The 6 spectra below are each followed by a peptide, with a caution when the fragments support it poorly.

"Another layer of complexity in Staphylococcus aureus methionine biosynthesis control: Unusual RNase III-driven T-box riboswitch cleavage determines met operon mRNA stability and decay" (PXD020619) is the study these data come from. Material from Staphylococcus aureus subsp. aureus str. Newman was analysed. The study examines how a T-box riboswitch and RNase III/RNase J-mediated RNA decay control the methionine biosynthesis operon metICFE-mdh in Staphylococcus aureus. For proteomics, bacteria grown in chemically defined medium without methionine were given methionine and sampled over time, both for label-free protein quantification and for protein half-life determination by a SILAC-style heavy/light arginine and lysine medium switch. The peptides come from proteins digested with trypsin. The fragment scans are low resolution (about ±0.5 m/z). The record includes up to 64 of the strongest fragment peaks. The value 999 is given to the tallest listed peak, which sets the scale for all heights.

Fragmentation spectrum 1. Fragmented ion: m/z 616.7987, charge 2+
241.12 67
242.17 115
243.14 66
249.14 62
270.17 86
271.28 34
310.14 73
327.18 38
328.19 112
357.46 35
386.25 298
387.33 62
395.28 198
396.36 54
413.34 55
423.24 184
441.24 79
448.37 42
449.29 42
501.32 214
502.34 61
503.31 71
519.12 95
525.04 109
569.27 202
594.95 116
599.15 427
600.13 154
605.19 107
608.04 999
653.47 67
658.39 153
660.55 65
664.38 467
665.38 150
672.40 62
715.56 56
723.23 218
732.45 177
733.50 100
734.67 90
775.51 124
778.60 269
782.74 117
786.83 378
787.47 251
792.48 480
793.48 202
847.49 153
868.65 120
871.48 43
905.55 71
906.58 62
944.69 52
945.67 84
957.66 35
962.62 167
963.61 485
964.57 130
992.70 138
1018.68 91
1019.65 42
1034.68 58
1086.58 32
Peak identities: 386.25 is y3 +PNR, 501.32 is y4 +D, 664.38 is y5 +Y, 792.48 is y6 +Q, 905.55 is y7 +I, 992.70 is y8 +S, 241.12 is b2 +(+26)-VD, 328.19 is b3 +S, 441.24 is b4 +I, 569.27 is b5 +Q, 732.45 is b6 +Y, 847.49 is b7 +D, 310.14 is b3-H2O, 423.24 is b4-H2O, 715.56 is b6-NH3, 413.34 is a4, 608.04 is p-H2O^2+, 387.33 is y3 isotope, 502.34 is y4 isotope, 665.38 is y5 isotope, 733.50 is b6 isotope, 793.48 is y6 isotope
Candidates:
1) (+26)-VDSIQYDPNR (85%)
Modifications: an acetaldehyde adduct on the N-terminus
Matched intensity: 47%
Protein match: Large ribosomal subunit protein uL2 (rplB, A6QJ89)
Position in protein: 78-87
Protein's organism: Staphylococcus aureus
Neutral mass: 1231.583 Da

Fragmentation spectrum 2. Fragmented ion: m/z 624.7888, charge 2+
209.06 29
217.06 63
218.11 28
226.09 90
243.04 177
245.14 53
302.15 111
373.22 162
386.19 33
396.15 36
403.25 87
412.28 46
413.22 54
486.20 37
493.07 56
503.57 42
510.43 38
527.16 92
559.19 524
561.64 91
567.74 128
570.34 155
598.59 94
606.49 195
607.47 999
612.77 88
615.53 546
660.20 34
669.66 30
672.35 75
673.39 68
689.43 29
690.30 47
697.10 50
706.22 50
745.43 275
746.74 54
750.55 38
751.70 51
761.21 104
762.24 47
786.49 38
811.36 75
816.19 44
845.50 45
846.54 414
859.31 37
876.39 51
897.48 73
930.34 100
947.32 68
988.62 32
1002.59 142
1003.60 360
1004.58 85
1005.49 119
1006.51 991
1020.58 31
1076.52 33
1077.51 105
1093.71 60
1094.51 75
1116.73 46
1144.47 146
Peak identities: 302.15 is y2 +FK(+8), 373.22 is y3 +A, 559.19 is y4 +W, 745.43 is y5 +W, 846.54 is y6 +T, 1006.51 is y7 +C(cam), 567.74 is y8^2+ +Q, 243.04 is b2 +NQ, 403.25 is b3 +C(cam), 690.30 is b5 +TW, 876.39 is b6 +W, 947.32 is b7 +A, 1094.51 is b8 +F, 226.09 is b2-NH3, 386.19 is b3-NH3, 486.20 is b4-H2O, 672.35 is b5-H2O, 859.31 is b6-NH3, 930.34 is b7-NH3, 1076.52 is b8-H2O, 1077.51 is b8-NH3, 615.53 is p-H2O^2+
Candidates:
1) NQC(cam)TWWAFK(+8) (99%)
Modifications: carbamidomethylation on C3 and a heavy SILAC label on K9
Matched intensity: 51%
Protein match: Secretory antigen SsaA homolog (NWMN_2443, A0A0H3KAL3)
Position in protein: 43-51
Protein's organism: Staphylococcus aureus
Neutral mass: 1247.563 Da

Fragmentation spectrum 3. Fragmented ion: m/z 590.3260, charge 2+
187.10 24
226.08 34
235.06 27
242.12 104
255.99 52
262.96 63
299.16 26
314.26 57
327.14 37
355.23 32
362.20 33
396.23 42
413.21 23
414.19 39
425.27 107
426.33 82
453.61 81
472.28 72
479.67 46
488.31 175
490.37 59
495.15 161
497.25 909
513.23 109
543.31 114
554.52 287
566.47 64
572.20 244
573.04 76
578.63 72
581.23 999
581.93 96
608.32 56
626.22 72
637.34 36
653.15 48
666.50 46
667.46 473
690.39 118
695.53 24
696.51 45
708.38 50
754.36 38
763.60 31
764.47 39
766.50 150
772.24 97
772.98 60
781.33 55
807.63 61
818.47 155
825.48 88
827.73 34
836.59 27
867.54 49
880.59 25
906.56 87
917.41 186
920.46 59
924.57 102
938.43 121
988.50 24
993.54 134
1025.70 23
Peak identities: 226.08 is y2 +AK(+8), 362.20 is y3 +K(+8), 490.37 is y4 +Q, 413.21 is b4, 690.39 is b6 +NY, 818.47 is b7 +Q, 1025.70 is b9 +K(+8)A, 513.23 is b9^2+, 472.28 is y4-H2O, 396.23 is b4-NH3, 314.26 is a3, 581.23 is p-H2O^2+
Candidates:
1) QVNANYQK(+8)AK(+8) (50%)
Neutral mass: 1178.637 Da

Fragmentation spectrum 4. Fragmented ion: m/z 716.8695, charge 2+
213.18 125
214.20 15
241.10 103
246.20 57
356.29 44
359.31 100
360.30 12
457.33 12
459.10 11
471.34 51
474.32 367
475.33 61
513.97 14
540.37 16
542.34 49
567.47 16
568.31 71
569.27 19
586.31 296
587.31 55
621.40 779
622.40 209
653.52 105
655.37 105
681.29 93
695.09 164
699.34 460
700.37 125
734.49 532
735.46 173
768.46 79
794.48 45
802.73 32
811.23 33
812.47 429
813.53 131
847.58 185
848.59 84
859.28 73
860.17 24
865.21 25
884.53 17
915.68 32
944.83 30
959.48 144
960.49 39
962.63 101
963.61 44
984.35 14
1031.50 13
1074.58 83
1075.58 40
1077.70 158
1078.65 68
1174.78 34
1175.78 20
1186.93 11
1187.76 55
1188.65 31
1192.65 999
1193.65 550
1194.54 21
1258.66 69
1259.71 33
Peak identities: 246.20 is y2 +AR, 359.31 is y3 +I, 474.32 is y4 +D, 621.40 is y5 +F, 734.49 is y6 +L, 847.58 is y7 +L, 962.63 is y8 +D, 1077.70 is y9 +D, 1192.65 is y10 +D, 653.52 is y11^2+ +I, 241.10 is b2 +(+26)-TI, 356.29 is b3 +D, 471.34 is b4 +D, 586.31 is b5 +D, 699.34 is b6 +L, 812.47 is b7 +L, 959.48 is b8 +F, 1074.58 is b9 +D, 1187.76 is b10 +I, 1258.66 is b11 +A, 457.33 is y4-NH3, 1174.78 is y10-H2O, 568.31 is b5-H2O, 681.29 is b6-H2O, 794.48 is b7-H2O, 213.18 is a2, 360.30 is y3 isotope, 475.33 is y4 isotope, 587.31 is b5 isotope, 622.40 is y5 isotope, 700.37 is b6 isotope, 735.46 is y6 isotope, 813.53 is b7 isotope, 848.59 is y7 isotope, 960.49 is b8 isotope, 963.61 is y8 isotope, 1075.58 is b9 isotope, 1078.65 is y9 isotope, 1175.78 is y10-H2O isotope, 1188.65 is b10 isotope, 1193.65 is y10 isotope, 1259.71 is b11 isotope
Candidates:
1) (+26)-TIDDDLLFDIAR (85%)
Modifications: an acetaldehyde adduct on the N-terminus
Matched intensity: 90%
Protein match: 5-methyltetrahydropteroyltriglutamate--homocysteine methyltransferase (metE, A6QE38)
Position in protein: 89-100
Protein's organism: Staphylococcus aureus
Neutral mass: 1431.724 Da

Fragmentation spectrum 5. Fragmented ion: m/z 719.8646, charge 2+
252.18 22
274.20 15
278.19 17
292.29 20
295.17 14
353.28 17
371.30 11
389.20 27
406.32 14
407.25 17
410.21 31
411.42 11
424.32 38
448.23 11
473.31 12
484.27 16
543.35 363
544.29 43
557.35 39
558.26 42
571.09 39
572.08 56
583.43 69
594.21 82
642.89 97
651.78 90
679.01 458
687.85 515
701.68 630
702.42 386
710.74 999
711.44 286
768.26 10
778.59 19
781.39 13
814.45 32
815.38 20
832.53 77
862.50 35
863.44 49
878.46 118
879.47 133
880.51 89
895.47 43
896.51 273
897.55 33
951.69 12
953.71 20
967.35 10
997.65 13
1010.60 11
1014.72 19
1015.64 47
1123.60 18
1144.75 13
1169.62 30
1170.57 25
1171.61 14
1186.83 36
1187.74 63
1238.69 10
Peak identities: 252.18 is y2 +PK(+8), 389.20 is y3 +H, 543.35 is y5 +GP, 1015.64 is y9, 424.32 is b3 +QR(+10)E, 896.51 is b7, 1187.74 is b10 +GPH, 594.21 is b10^2+, 642.89 is b11^2+ +P, 878.46 is b7-H2O, 879.47 is b7-NH3, 1169.62 is b10-H2O, 710.74 is p-H2O^2+, 544.29 is y5 isotope, 880.51 is b7-NH3 isotope, 897.55 is b7 isotope
Candidates:
1) QR(+10)EPLM(ox)DGPHPK(+8) (99%)
Modifications: a heavy SILAC label on R2, oxidation on M6 and a heavy SILAC label on K12
Matched intensity: 43%
Protein match: DUF2188 domain-containing protein (NWMN_2406, A0A0H3KIU5)
Position in protein: 143-154
Protein's organism: Staphylococcus aureus
Neutral mass: 1437.715 Da

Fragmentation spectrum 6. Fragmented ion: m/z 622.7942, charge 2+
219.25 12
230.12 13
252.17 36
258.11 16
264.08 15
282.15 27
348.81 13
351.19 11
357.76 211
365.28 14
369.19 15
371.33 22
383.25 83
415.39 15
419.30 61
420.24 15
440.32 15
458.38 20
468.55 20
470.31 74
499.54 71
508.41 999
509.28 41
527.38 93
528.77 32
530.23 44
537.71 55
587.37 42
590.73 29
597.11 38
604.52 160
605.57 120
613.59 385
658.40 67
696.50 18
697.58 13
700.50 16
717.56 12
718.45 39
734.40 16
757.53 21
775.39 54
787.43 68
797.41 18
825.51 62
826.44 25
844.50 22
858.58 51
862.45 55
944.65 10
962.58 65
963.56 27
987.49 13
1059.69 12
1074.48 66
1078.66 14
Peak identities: 383.25 is y3 +PTR(+10), 470.31 is y4 +S, 527.38 is y5 +G, 658.40 is y6 +M, 787.43 is y7 +E, 858.58 is y8 +A, 1074.48 is y10 +SE, 587.37 is b6, 718.45 is b7 +M, 775.39 is b8 +G, 862.45 is b9 +S, 757.53 is b8-H2O, 844.50 is b9-H2O, 613.59 is p-H2O^2+
Candidates:
1) AVSEAEMGSPTR(+10) (99%)
Modifications: a heavy SILAC label on R12
Matched intensity: 31%
Protein match: Acyl-CoA dehydrogenase-related protein (NWMN_2186, A0A0H3KA00)
Position in protein: 56-67
Protein's organism: Staphylococcus aureus
Neutral mass: 1243.574 Da